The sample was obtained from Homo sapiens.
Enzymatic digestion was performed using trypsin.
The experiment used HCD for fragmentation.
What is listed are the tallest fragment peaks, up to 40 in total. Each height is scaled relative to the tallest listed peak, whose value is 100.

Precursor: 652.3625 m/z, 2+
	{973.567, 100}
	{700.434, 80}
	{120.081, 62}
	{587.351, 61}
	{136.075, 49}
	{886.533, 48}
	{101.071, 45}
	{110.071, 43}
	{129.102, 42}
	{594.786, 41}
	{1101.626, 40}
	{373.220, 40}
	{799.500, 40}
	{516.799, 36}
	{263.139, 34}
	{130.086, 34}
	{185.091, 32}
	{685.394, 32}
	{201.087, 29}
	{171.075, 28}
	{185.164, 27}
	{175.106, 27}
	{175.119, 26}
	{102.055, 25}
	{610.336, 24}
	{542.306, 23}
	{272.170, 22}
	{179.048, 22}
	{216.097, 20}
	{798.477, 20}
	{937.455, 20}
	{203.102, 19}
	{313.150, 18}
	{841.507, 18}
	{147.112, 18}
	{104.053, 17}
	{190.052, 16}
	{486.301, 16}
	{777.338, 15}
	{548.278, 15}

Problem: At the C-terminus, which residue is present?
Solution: That is arginine (R).

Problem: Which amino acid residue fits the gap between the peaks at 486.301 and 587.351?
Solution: A residue mass of 101.048, that of threonine (T), matches the observed gap of 101.050.

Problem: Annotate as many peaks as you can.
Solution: 175.12 y1 +R, 272.17 y2 +P, 373.22 y3 +T, 486.30 y4 +I, 587.35 y5 +T, 700.43 y6 +L, 799.50 y7 +V, 886.53 y8 +S, 973.57 y9 +S, 1101.63 y10 +Q, 203.10 b2 +TT, 542.31 y10-H2O++, 185.09 b2-H2O, 313.15 b3-H2O, 175.11 a2, 216.10 internal QS, 101.07 imm. Q

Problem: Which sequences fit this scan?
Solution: {"TTQSSVLTITPR": "near certain, 99%"}

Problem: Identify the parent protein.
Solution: Sialic acid-binding Ig-like lectin 6 (SIGLEC6, O43699), residues 194 to 205.

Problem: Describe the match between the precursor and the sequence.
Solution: A theoretical m/z of 652.3644 puts the error at -3.0 ppm.

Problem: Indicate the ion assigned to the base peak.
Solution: The m/z 973.567 peak is y9, meaning the last 9 residues (SSVLTITPR), charge 1+.